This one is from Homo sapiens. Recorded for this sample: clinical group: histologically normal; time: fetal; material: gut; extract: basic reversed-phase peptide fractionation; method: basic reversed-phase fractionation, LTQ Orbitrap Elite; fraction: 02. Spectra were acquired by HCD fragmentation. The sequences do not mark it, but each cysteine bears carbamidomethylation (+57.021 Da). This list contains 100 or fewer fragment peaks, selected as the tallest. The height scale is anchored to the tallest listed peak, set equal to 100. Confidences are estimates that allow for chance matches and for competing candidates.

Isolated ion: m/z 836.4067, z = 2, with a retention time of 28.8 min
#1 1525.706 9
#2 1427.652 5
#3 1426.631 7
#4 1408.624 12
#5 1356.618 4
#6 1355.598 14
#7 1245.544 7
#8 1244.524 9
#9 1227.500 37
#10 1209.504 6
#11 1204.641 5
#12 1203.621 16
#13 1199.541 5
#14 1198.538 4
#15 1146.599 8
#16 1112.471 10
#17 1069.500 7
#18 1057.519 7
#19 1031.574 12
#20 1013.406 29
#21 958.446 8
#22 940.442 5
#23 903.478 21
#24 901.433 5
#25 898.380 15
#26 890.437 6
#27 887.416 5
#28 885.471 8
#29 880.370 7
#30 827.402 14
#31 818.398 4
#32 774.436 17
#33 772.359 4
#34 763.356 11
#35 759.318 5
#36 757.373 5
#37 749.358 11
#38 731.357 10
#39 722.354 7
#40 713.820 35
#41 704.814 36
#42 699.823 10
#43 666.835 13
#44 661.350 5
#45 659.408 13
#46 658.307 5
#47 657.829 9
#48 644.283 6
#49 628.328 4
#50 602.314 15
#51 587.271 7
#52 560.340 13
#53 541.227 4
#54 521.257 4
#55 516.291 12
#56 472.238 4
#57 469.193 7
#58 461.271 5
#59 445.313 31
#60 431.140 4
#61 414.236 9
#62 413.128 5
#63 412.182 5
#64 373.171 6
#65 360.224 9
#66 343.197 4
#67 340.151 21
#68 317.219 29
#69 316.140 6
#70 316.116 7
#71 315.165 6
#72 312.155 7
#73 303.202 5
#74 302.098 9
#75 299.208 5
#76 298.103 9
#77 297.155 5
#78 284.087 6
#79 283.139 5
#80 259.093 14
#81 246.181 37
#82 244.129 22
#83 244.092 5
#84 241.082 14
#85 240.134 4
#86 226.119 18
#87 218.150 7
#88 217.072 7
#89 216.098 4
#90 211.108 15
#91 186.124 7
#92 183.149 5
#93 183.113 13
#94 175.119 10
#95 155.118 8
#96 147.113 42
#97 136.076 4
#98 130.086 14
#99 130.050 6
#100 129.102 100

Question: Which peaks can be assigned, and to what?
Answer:
147.113 y1
246.181 y2
317.219 y3
445.313 y4
560.340 y5
659.408 y6
774.436 y7
903.478 y8
1031.574 y9
516.291 y9^2
1146.599 y10
1203.621 y11
602.314 y11^2
666.835 y12^2
731.357 y13^2
211.108 b2
340.151 b3
469.193 b4
898.380 b8
1013.406 b9
1112.471 b10
1227.500 b11
1355.598 b12
1426.631 b13
713.820 b13^2
1525.706 b14
763.356 b14^2
129.102 y1-H2O
130.086 y1-NH3
299.208 y3-H2O
885.471 y8-H2O
657.829 y12-H2O^2
722.354 y13-H2O^2
880.370 b8-H2O
1408.624 b13-H2O
704.814 b13-H2O^2
183.113 a2
312.155 a3
827.402 prec-H2O^2
241.082 int. EE-H2O
244.129 int. DK
259.093 int. EE
284.087 int. EGD-H2O
298.103 int. EEG-H2O
302.098 int. EGD
315.165 int. DKA
316.116 int. EEG
343.197 int. VDK
373.171 int. DKE
414.236 int. VDKA
431.140 int. EEGD
472.238 int. KEDV

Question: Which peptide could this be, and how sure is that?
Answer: (-17.03)-QVEEGDKEDVDKAVK (99%)

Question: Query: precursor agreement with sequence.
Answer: Calculated m/z 836.4072 implies an error of -0.6 ppm.